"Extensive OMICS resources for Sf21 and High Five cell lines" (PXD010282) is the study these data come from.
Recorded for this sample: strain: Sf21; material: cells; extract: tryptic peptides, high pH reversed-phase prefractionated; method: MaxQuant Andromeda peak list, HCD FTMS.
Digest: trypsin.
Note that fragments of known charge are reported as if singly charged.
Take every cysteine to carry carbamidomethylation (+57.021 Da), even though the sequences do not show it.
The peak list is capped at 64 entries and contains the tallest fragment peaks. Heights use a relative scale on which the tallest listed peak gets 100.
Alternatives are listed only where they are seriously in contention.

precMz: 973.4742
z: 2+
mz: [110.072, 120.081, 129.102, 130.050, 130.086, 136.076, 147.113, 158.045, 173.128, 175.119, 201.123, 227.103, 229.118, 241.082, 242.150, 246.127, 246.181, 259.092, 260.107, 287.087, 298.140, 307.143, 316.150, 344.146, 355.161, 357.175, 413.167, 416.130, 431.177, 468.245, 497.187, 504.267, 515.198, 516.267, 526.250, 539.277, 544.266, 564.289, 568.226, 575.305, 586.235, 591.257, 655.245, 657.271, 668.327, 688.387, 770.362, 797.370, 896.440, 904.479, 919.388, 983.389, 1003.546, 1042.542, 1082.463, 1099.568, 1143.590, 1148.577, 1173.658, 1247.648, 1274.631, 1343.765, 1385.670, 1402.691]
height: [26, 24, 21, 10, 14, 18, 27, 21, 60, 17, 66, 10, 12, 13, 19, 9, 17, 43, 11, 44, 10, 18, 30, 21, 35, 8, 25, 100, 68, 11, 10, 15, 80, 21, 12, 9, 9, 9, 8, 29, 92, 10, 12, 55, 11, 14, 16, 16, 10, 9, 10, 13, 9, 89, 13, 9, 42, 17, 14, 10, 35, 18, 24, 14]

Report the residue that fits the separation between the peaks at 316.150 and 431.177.
Difference 115.027, in line with aspartate (D) (residue mass 115.027).

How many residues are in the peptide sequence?
Its length is 17 residues.

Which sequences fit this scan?
SLDDIQMTPEQIAEEVK (confidence 0.99)

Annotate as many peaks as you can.
* 129.102 = y1-H2O+
* 130.086 = y1-NH3+
* 147.113 = y1+
* 173.128 = a2+
* 201.123 = b2+
* 246.181 = y2+
* 298.140 = b3-H2O+
* 316.150 = b3+
* 344.146 = internal LDD
* 355.161 = internal PEQ
* 357.175 = internal DIQ
* 413.167 = b4-H2O+
* 431.177 = b4+
* 468.245 = internal PEQI
* 504.267 = y4+
* 516.267 = a5+
* 526.250 = b5-H2O+
* 544.266 = b5+
* 575.305 = y5+
* 668.327 = internal PEQIAE
* 688.387 = y6+
* 1042.542 = y9+
* 1143.590 = y10+
* 1274.631 = y11+
* 1385.670 = y12-NH3+
* 1402.691 = y12+

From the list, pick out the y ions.
y1, y2, y4, y5, y6, y9, y10, y11 and y12.

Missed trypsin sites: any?
Count: 0.

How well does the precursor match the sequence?
By calculation the m/z is 973.4748, which means an error of -0.6 ppm.